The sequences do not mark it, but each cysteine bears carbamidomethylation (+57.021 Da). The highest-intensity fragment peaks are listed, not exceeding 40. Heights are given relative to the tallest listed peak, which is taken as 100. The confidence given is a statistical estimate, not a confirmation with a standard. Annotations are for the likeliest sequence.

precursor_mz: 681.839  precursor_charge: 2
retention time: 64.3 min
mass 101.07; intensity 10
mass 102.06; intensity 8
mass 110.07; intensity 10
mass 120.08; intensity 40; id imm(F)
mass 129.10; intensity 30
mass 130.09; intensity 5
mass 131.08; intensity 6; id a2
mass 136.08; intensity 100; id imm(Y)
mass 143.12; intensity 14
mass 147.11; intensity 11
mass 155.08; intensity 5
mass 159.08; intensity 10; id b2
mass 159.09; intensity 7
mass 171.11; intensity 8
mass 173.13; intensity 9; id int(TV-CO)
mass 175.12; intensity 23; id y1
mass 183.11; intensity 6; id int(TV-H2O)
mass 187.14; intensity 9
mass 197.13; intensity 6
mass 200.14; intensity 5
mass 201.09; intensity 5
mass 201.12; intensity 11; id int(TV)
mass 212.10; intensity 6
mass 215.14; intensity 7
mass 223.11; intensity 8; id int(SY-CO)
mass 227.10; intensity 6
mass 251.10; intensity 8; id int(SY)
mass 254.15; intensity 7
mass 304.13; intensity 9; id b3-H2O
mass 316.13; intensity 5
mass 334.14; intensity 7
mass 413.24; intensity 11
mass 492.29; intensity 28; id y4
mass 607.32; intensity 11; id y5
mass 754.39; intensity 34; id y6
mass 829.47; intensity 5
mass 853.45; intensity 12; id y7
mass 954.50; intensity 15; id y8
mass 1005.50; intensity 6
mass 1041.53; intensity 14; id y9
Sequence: ASYSTVFDAFVR
Reliability: 0.99
Modified residues: none; Chemical formula: C63H91N15O19; Explained intensity: 64%; Taxon: Phaeodactylum tricornutum; Precursor neutral mass: 1361.663 Da; Residues whose order the peaks leave open: A1-S2, A9-V11

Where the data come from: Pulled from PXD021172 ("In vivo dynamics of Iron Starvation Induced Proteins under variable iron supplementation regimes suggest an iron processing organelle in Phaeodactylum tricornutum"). Species sampled: Phaeodactylum tricornutum. Conditions of this sample: material: cells. Enzyme: trypsin. The mass spectrometer was Q Exactive Plus.